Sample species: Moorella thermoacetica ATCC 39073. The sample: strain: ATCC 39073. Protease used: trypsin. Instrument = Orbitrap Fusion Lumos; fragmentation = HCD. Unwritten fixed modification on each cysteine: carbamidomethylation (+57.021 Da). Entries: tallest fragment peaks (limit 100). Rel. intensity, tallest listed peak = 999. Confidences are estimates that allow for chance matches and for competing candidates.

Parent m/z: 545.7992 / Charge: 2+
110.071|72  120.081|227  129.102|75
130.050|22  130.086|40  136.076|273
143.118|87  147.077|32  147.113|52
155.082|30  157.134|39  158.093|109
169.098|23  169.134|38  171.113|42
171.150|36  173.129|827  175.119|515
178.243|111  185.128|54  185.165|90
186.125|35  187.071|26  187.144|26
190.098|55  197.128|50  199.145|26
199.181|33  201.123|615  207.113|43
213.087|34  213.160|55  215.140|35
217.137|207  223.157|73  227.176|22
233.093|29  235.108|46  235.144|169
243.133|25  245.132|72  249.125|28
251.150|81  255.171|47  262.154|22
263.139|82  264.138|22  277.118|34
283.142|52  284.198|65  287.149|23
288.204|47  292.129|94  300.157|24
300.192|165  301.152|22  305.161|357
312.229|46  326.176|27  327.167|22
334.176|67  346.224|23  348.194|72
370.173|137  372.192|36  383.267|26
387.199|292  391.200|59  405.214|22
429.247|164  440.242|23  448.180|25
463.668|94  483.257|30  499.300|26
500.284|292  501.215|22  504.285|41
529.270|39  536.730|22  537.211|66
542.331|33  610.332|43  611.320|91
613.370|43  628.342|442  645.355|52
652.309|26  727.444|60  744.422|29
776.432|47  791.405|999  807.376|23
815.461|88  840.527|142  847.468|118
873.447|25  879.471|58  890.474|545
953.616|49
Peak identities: y1 +R = 175.119, y3 +PD = 387.199, y4 +L = 500.284, y5 +Q = 628.342, y6 +Y = 791.405, y7 +V = 890.474, b2 +SL = 201.123, b3 +V = 300.192, y1-17 = 158.093, y3-17 = 370.173, y4-17 = 483.257, y5-18 = 610.332, y5-17 = 611.320, y7-17 = 873.447, a2 = 173.129, internal-LV-28 = 185.165, internal-PD = 213.087, internal-LV = 213.160, internal-VY-28 = 235.144, internal-VY = 263.139, internal-YQ = 292.129, internal-VYQ = 391.200, internal-YQL = 405.214, internal-LVYQ = 504.285, imm(Y) = 136.076
Putative peptide: SLVYQLPDR, 99%
Modifications: none
Molecular formula: C49H79N13O15
Calculated mass: 1089.5819 Da
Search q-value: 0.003
Measured neutral mass: 1089.584 Da
Specificity: one end was not made by the enzyme